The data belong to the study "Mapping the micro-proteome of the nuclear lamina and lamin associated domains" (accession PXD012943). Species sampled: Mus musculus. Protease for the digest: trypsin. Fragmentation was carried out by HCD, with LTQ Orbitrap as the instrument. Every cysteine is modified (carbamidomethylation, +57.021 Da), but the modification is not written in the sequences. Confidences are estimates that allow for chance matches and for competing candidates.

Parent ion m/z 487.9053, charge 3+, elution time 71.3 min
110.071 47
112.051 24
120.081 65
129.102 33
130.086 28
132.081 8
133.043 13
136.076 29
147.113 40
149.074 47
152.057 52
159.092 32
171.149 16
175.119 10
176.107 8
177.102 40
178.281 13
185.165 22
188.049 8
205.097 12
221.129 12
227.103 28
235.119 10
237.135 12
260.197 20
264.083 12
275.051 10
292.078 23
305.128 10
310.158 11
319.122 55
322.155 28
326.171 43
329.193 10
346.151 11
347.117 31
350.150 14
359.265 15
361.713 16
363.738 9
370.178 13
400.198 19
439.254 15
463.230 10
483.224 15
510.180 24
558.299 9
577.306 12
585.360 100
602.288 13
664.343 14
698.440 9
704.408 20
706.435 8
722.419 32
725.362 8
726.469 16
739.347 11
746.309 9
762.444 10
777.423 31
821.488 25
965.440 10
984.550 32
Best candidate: MCWYVHPEVLK (0.99)
Molecular formula: C68H100N16O16S2; Calculated mass: 1460.6945 Da; Explained intensity: 46%; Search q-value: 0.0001; Species: Mus musculus; Neutral mass: 1460.694 Da; Order taken from the database: M1-C2, P7-E8
Ions assigned: y5 at 585.360, imm(H) at 110.071, int(PEV) at 326.171, y1 at 147.113, y1-H2O at 129.102, imm(W) at 159.092, y8 at 984.550, y6 at 722.419, imm(Y) at 136.076, y1-NH3 at 130.086, y7 at 821.488, int(CWY) at 510.180, b2 at 292.078, y6-H2O at 704.408, y2 at 260.197, int(YVH) at 400.198, y6(2+) at 361.713, int(PEVL) at 439.254, y3 at 359.265, imm(C(cam)) at 133.043, y9-NH3(2+) at 577.306, a2 at 264.083, int(VHPE) at 463.230